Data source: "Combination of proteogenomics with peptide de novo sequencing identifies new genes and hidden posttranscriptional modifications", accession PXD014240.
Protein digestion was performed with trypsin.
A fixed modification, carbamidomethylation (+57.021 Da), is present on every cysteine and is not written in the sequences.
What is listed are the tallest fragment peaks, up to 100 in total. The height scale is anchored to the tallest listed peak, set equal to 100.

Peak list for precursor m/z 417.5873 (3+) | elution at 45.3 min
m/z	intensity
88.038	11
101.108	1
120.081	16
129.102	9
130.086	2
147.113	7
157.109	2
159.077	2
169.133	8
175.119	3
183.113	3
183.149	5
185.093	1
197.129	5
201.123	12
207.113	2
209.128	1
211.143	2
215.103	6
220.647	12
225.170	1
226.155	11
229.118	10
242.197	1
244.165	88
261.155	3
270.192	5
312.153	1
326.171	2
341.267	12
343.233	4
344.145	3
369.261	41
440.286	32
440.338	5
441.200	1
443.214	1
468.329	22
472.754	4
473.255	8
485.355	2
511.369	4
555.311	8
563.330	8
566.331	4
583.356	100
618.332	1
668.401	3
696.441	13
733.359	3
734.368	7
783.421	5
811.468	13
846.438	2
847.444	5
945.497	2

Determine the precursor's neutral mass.
Subtract 1.00728 from the m/z and multiply the result by 3: 1249.740 Da.

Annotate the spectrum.
101.11 imm(K)
129.10 y1-H2O
130.09 y1-NH3
147.11 y1
169.13 PV-CO internal
197.13 PV internal
201.12 DL-CO internal
215.10 VD internal
220.65 y4++
226.16 b4-NH3++
229.12 DL internal
242.20 a2
244.17 y2
270.19 b2
312.15 DPV internal
326.17 LDP internal
341.27 a3
343.23 y3
344.15 DLD internal
369.26 b3
440.29 y4
441.20 DLDP internal
443.21 VDLD internal
468.33 b4
555.31 y5
566.33 b5-NH3
583.36 b5
668.40 y6
696.44 b6
783.42 y7
811.47 b7

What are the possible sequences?
RLVVDLDPVPK (0.99)

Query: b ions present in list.
b2, b3, b4, b5, b6 and b7.

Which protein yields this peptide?
Phosphopantothenate-cysteine ligase (SMACR_05243, A0A8S8ZTD0), residues 273 to 283.

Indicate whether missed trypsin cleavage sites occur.
missed=1; after R1.